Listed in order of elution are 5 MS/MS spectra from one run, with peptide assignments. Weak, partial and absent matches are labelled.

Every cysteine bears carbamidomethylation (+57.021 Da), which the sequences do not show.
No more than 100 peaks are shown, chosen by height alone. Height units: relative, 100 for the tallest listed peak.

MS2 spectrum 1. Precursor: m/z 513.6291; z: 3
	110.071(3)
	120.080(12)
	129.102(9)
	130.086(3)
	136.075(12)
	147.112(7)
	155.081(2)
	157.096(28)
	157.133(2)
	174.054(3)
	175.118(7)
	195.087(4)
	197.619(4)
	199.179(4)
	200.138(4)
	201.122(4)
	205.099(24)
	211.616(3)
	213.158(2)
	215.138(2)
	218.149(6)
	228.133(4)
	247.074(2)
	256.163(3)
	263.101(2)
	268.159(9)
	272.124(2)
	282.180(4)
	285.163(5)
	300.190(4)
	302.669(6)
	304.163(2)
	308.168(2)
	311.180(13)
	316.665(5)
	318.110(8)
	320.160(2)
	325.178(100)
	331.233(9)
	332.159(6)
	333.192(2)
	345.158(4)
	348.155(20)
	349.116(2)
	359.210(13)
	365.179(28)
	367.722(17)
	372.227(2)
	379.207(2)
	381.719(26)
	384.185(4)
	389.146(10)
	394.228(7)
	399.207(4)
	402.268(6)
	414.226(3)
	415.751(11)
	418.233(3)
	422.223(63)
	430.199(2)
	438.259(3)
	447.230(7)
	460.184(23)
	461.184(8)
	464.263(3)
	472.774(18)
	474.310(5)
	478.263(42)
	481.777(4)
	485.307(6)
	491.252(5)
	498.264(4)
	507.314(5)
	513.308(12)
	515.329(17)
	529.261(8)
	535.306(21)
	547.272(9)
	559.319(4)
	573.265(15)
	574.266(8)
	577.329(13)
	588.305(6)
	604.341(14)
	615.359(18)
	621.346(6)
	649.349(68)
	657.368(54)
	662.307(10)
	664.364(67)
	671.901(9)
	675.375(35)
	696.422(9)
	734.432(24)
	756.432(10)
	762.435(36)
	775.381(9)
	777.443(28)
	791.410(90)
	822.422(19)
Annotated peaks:
325.178  b5²⁺
649.349  b5
664.364  y5
422.223  b3
478.263  y3
762.435  b6
365.179  y2
777.443  y6
381.719  b6²⁺
734.432  a6
535.306  b4
348.155  y2-NH3
472.774  b8-H2O²⁺
577.329  y4
129.102  y1-H2O
268.159  b4²⁺
394.228  a3
147.112  y1
332.159  IW[Dioxidation] internal
285.163  b2
507.314  a4
316.665  b5-NH3²⁺
481.777  b8²⁺
300.190  LSV internal
200.138  LN-CO internal
228.133  LN internal
282.180  LSV-H2O internal
559.319  y4-H2O
201.122  LS internal
130.086  y1-NH3
438.259  b7²⁺
211.616  b3²⁺
110.071  imm H
304.163  IW[Dioxidation]-CO internal
213.158  VI internal
379.207  QHL internal
Top candidate: RQHLNLLSVIW[Dioxidation]K - probable
Error: -4.8 ppm
Intensity explained: 50%

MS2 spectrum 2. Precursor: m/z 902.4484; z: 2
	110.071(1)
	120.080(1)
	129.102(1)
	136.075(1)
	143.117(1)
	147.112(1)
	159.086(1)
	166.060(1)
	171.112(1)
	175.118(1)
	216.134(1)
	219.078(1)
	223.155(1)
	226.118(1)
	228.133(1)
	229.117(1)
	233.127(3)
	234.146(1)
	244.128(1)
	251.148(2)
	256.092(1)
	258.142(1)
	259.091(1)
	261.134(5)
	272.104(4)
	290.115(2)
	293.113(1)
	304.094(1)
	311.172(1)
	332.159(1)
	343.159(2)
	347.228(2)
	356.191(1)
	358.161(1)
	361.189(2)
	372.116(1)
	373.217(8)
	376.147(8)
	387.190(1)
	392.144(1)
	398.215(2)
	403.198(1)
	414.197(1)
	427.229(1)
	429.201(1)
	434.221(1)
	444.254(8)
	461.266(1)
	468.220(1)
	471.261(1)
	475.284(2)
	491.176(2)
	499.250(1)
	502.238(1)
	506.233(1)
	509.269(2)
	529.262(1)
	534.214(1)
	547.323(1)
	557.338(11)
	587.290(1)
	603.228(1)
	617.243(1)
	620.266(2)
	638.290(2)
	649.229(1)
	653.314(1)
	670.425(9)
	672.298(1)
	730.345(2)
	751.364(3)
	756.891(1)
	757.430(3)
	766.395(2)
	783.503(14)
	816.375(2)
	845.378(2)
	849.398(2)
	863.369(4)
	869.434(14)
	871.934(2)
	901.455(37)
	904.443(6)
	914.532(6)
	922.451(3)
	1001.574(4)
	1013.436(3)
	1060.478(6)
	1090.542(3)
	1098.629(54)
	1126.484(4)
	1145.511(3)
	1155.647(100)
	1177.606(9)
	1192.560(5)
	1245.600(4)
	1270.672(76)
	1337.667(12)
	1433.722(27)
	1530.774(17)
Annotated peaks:
901.455  precursor²⁺
1013.436  b9
751.364  b7
347.228  y3
343.159  b3
638.290  b6
620.266  b6-H2O
234.146  y2
129.102  y1-H2O
229.117  b2
147.112  y1
110.071  imm H
414.197  b4
216.134  y2-H2O
Top candidate: DLNASHLDM[Oxidation]LESILSK at M+2 - favoured

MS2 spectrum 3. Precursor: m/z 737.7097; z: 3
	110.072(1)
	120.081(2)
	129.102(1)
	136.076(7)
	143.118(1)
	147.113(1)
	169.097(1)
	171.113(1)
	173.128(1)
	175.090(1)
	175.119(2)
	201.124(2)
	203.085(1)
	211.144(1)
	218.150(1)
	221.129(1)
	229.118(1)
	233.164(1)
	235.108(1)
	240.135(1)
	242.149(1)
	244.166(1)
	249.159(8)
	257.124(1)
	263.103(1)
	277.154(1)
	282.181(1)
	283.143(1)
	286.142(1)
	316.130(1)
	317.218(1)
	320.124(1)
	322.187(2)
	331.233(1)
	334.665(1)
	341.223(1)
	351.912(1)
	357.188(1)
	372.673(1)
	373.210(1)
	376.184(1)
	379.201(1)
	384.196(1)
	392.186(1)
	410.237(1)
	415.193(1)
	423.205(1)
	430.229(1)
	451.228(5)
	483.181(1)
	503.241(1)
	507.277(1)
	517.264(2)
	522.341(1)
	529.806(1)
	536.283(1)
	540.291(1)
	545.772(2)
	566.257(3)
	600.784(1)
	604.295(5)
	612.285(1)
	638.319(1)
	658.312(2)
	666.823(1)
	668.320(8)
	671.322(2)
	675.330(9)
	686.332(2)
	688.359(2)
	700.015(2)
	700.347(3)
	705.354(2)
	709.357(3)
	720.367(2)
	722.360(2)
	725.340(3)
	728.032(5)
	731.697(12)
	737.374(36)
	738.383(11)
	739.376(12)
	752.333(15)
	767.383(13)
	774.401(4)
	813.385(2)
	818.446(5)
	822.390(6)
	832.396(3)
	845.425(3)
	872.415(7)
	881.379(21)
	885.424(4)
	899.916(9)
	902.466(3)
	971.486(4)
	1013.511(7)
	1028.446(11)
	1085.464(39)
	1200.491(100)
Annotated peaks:
767.383  b7
731.697  precursor-NH3³⁺
675.330  y7
668.320  b6
604.295  y6
885.424  y9-NH3
774.401  y8
902.466  y9
517.264  y5
658.312  y7-NH3
430.229  y4
373.210  y3
147.113  y1
110.072  imm H
540.291  b10²⁺
384.196  b7²⁺
129.102  y1-H2O
334.665  b6²⁺
Top candidate: HSIMQAVLQATQQVASSGPEK at M+1 - probable
Intensity explained: 15%

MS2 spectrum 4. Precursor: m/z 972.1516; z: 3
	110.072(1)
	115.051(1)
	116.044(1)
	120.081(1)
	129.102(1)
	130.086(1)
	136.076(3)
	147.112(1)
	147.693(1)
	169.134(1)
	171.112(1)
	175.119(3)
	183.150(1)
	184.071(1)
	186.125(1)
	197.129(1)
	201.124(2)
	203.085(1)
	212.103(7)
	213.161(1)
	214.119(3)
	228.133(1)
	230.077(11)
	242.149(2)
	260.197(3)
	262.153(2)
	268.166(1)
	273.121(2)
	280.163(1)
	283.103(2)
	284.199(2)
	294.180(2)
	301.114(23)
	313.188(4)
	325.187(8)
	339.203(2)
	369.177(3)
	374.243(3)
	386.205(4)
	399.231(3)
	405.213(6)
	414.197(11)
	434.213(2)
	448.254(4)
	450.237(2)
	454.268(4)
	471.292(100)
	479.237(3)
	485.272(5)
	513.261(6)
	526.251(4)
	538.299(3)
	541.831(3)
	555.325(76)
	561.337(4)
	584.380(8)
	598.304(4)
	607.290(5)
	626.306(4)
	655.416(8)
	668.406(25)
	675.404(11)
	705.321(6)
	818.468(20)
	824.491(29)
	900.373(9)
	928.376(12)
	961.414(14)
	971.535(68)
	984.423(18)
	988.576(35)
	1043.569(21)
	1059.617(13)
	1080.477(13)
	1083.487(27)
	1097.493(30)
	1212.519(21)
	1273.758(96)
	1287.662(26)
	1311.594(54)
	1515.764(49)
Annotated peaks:
471.292  y4
988.576  y9
1287.662  y12-H2O
301.114  b3
818.468  y7
1059.617  y10
230.077  b2
414.197  b4
584.380  y5
655.416  y6
325.187  IPN internal
513.261  b5
405.213  AGLY internal
485.272  a5
454.268  y4-NH3
386.205  a4
260.197  y2
374.243  y3
136.076  imm Y
283.103  b3-H2O
273.121  a3
242.149  AGL internal
120.081  imm F
129.102  y1-H2O
147.112  y1
130.086  y1-NH3
110.072  imm H
Top candidate: NN[Deamidated]AIVGNIGHFDNEIDMAGLYAIPNIK - favoured; N[Deamidated]NAIVGNIGHFDNEIDMAGLYAIPNIK - outside chance

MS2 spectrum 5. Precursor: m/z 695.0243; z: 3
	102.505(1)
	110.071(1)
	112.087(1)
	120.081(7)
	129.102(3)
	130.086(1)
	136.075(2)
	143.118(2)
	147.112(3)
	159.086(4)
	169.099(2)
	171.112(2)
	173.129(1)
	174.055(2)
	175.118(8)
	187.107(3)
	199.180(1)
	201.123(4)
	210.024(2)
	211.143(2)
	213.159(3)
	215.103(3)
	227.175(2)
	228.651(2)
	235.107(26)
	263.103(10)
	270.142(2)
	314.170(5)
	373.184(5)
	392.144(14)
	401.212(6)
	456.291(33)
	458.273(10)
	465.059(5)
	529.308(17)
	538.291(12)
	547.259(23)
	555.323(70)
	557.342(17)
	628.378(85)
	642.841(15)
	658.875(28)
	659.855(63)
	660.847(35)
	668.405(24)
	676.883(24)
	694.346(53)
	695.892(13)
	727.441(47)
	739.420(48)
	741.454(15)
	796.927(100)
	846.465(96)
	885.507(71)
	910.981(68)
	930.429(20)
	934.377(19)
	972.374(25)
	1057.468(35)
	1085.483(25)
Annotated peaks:
796.927  y16²⁺
846.465  y17²⁺
628.378  y6
885.507  y9
910.981  y18²⁺
727.441  y7
456.291  y4
235.107  a2
972.374  b9
1085.483  b10
557.342  y5
392.144  b3
263.103  b2
175.118  y1
120.081  imm F
201.123  SI internal
270.142  ATP internal
227.175  IL internal
171.112  IG internal
228.651  y4²⁺
143.118  IG-CO internal
199.180  IL-CO internal
173.129  SI-CO internal
112.087  imm R-NH3
Top candidate: DFEVDSIGSILSAVATPALR + a sodium ion in place of a proton (+21.982 Da) (site open) - probable

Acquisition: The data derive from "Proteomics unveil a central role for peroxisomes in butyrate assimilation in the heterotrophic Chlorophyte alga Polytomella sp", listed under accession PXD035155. The analysed material came from Polytomella sp. SAG 198.80. The study asks which metabolic pathways let the non-photosynthetic green alga Polytomella sp. assimilate butyrate, a volatile fatty acid found in dark fermentation effluents. Cells were grown on acetate or butyrate at 1 gC/L, sampled in exponential phase and compared by label-free quantitative proteomics, with three biological replicates per carbon source. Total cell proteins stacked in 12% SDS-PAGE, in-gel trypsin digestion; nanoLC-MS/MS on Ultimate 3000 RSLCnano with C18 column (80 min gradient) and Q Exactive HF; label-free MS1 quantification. Conditions of this sample: strain: SAG 198.80; material: cells; medium: HAP medium with acetate (1 gC/L); time: exponential growth phase. Proteins were cut into peptides with trypsin. Measured on Q Exactive HF.